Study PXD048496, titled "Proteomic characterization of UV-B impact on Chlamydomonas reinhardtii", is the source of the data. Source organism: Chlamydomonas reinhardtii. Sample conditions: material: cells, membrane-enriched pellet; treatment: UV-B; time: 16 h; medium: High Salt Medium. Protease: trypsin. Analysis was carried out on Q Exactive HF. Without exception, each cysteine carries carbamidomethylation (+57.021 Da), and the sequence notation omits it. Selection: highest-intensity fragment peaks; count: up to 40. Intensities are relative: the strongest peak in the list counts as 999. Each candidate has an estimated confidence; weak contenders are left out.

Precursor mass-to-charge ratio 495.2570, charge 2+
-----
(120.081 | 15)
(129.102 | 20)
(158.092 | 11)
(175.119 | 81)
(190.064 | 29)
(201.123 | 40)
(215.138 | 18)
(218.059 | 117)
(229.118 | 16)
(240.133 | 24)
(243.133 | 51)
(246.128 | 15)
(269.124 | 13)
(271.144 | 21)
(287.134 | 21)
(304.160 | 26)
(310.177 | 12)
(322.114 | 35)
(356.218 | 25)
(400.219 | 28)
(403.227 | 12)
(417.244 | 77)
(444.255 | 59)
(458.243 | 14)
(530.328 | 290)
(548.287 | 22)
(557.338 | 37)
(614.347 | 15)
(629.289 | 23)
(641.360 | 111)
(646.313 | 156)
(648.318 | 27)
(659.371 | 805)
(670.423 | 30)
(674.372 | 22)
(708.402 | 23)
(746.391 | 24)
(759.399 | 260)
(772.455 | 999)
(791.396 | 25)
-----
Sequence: GCIELLER (99%)
Mods: only the fixed ones
Elemental formula: C41H72N12O14S
Error: -1.7 ppm
Bond coverage: 6 of 7
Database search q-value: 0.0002
Species: Chlamydomonas reinhardtii
Measured neutral mass: 988.499 Da
Stretches of unproven order: G1-C2
Peak labels:
772.46 y6
659.37 y5
530.33 y4
218.06 b2
641.36 y5-H2O
175.12 y1
417.24 y3
243.13 int IE
190.06 a2
400.22 y3-NH3
304.16 y2
356.22 int IEL
287.13 y2-NH3
215.14 int IE-CO
158.09 y1-NH3